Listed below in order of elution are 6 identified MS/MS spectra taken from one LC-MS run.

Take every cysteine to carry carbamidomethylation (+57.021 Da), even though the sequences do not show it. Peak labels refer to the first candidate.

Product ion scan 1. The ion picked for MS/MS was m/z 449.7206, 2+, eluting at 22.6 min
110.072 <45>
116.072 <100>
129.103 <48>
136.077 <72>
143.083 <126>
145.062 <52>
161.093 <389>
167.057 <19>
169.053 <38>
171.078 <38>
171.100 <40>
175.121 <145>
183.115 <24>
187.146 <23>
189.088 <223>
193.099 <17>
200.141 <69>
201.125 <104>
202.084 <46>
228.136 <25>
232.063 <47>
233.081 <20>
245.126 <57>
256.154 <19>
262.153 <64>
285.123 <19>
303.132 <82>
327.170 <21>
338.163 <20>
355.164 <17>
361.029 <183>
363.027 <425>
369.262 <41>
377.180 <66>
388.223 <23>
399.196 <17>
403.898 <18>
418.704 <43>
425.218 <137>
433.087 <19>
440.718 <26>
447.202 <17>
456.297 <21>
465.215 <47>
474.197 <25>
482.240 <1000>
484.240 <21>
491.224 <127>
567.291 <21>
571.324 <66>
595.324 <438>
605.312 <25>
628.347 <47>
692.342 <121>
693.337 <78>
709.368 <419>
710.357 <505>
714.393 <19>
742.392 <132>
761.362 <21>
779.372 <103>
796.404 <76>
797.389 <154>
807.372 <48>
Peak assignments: 175.121 y1 +R | 262.153 y2 +S | 425.218 y3 +Y | 482.240 y4 +G | 595.324 y5 +L | 710.357 y6 +N[Deamidated] | 797.389 y7 +S | 399.196 y7(2+) | 189.088 b2 +TS | 245.126 y2-NH3 | 465.215 y4-NH3 | 692.342 y6-H2O | 779.372 y7-H2O | 171.078 b2-H2O | 161.093 a2 | 440.718 p-H2O(2+) | 136.077 Y immonium
Assignment: TSN[Deamidated]LGYSR
Assignment confidence: 98%

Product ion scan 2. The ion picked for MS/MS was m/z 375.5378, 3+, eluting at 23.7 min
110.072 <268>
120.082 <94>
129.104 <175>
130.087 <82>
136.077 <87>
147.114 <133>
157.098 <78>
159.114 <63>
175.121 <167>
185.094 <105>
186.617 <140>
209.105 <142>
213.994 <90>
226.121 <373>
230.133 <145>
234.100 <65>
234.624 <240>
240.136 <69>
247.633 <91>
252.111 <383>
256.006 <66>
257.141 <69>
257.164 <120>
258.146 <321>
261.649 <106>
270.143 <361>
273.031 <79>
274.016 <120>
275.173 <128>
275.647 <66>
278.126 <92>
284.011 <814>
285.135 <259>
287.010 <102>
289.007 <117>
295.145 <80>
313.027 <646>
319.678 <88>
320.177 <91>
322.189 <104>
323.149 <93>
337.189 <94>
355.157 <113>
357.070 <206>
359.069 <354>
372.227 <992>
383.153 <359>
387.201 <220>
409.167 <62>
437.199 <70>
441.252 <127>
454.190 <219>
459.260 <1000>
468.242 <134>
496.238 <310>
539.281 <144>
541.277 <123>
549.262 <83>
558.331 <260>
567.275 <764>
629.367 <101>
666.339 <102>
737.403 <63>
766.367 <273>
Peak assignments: 147.114 y1 +K | 275.173 y2 +Q | 372.227 y3 +P | 186.617 y3(2+) | 459.260 y4 +S | 230.133 y4(2+) | 558.331 y5 +V | 629.367 y6 +A | 252.111 b3 +GGH | 383.153 b4 +M | 496.238 b5 +I | 567.275 b6 +A | 666.339 b7 +V | 129.104 y1-H2O | 130.087 y1-NH3 | 257.164 y2-H2O | 258.146 y2-NH3 | 441.252 y4-H2O | 234.100 b3-H2O | 549.262 b6-H2O | 355.157 a4 | 468.242 a5 | 539.281 a6 | 157.098 internal SP-CO | 185.094 internal SP | 226.121 internal PQ | 110.072 H immonium
Assignment: GGHMIAVSPQK
Assignment confidence: 99%

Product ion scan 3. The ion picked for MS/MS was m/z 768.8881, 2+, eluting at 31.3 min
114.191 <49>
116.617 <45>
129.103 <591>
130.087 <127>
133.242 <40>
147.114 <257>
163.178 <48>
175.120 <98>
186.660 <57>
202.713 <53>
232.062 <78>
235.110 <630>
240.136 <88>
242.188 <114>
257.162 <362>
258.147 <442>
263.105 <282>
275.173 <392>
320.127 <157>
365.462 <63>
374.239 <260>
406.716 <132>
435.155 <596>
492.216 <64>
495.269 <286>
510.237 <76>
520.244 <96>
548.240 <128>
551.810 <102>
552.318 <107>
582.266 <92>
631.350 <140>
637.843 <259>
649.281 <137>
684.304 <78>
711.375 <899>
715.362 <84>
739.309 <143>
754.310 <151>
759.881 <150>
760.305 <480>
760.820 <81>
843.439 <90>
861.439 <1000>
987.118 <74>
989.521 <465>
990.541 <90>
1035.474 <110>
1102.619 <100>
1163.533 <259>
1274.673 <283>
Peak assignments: 147.114 y1 +K | 275.173 y2 +Q | 374.239 y3 +V | 631.350 y5 +EQ | 861.439 y7 +TE | 989.521 y8 +K | 495.269 y8(2+) | 1102.619 y9 +L | 551.810 y9(2+) | 1274.673 y11 +GD | 637.843 y11(2+) | 711.375 y12(2+) +F | 263.105 b2 +DF | 320.127 b3 +G | 435.155 b4 +D | 548.240 b5 +L | 1035.474 b9 | 1163.533 b10 +Q | 582.266 b10(2+) | 129.103 y1-H2O | 130.087 y1-NH3 | 257.162 y2-H2O | 258.147 y2-NH3 | 843.439 y7-H2O | 235.110 a2 | 520.244 a5 | 759.881 p-H2O(2+) | 242.188 internal LK
Assignment: DFGDLKTEEQVQK
Assignment confidence: 99%

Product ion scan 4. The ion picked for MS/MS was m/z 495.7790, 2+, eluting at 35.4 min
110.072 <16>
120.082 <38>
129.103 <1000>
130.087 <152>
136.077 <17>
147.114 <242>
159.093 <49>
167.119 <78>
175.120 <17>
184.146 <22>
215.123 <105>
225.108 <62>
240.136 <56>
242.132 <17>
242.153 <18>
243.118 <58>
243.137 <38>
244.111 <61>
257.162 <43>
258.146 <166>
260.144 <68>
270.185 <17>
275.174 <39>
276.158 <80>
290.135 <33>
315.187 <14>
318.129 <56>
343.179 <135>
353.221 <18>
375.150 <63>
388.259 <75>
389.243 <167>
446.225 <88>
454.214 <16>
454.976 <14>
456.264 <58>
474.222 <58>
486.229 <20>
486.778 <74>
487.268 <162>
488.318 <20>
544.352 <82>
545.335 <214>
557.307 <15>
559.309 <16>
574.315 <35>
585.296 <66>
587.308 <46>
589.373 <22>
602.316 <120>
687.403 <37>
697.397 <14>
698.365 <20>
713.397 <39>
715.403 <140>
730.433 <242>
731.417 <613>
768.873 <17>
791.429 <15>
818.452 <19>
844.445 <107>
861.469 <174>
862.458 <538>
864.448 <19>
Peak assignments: 147.114 y1 +K | 276.158 y2 +Q[Deamidated] | 389.243 y3 +L | 488.318 y4 +V | 545.335 y5 +G | 731.417 y6 +W | 862.458 y7 +M | 260.144 b2 +KM | 446.225 b3 +W | 602.316 b5 +GV | 715.403 b6 +L | 844.445 b7 +Q[Deamidated] | 129.103 y1-H2O | 130.087 y1-NH3 | 258.146 y2-H2O | 242.132 b2-H2O | 243.118 b2-NH3 | 585.296 b5-NH3 | 697.397 b6-H2O | 687.403 a6 | 486.778 p-H2O(2+) | 487.268 p-NH3(2+) | 243.137 internal LQ[Deamidated] | 244.111 internal WG | 270.185 internal GVL | 290.135 internal MW-CO | 318.129 internal MW | 343.179 internal WGV | 375.150 internal MWG | 456.264 internal WGVL | 474.222 internal MWGV | 159.093 W immonium
Assignment: KMWGVLQ[Deamidated]K
Assignment confidence: 99%

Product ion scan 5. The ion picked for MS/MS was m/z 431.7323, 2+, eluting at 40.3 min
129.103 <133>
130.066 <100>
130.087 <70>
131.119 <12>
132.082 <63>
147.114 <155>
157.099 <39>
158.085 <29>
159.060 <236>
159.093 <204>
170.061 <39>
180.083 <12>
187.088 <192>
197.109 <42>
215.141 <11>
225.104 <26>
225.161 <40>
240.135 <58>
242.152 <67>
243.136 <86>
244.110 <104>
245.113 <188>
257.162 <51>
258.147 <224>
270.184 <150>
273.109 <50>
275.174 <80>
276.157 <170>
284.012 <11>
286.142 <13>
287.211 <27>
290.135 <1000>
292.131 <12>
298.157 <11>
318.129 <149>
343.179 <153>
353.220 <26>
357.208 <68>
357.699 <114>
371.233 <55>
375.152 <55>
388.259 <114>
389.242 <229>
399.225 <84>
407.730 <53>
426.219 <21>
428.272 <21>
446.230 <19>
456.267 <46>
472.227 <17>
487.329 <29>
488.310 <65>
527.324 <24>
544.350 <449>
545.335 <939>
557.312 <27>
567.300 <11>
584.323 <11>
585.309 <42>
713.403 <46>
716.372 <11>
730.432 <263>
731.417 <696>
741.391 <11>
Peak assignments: 147.114 y1 +K | 276.157 y2 +Q[Deamidated] | 389.242 y3 +L | 488.310 y4 +V | 545.335 y5 +G | 731.417 y6 +W | 318.129 b2 +MW | 375.152 b3 +G | 129.103 y1-H2O | 130.087 y1-NH3 | 258.147 y2-H2O | 371.233 y3-H2O | 357.699 y6-NH3(2+) | 290.135 a2 | 157.099 internal GV | 215.141 internal LQ[Deamidated]-CO | 243.136 internal LQ[Deamidated] | 244.110 internal WG | 270.184 internal GVL | 343.179 internal WGV | 399.225 internal GVLQ[Deamidated] | 456.267 internal WGVL | 159.093 W immonium
Assignment: MWGVLQ[Deamidated]K
Assignment confidence: 99%

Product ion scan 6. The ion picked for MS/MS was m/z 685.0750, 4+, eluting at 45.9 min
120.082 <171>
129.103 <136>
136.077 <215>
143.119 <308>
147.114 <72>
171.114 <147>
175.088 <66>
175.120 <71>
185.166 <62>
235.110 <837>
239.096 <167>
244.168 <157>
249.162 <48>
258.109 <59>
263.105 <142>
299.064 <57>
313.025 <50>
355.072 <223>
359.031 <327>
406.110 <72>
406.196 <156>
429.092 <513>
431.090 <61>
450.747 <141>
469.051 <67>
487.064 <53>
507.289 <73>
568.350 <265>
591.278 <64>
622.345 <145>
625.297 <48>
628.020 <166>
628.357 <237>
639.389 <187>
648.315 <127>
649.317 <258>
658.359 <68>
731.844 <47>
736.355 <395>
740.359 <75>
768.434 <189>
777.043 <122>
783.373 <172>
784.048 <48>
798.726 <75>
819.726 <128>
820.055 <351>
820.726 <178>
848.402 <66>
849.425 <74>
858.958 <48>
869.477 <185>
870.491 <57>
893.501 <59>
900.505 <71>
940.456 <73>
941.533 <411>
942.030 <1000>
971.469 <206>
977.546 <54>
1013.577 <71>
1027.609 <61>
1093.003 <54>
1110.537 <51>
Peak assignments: 147.114 y1 +K | 406.196 y4 +SGD | 649.317 y7 +GSV | 736.355 y8 +S | 849.425 y9 +I | 1110.537 y11 +NM[Oxidation] | 971.469 y18(2+) | 263.105 b2 +DF | 129.103 y1-H2O | 848.402 y16-NH3(2+) | 235.110 a2 | 120.082 F immonium | 136.077 Y immonium
Assignment: DFQEYLTQQTHHVNM[Oxidation]ISGSVSGDK
Assignment confidence: 90%

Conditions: In terms of species, the sample is from Homo sapiens. The protein sample was treated with trypsin for digestion. Fragment ions were generated by HCD.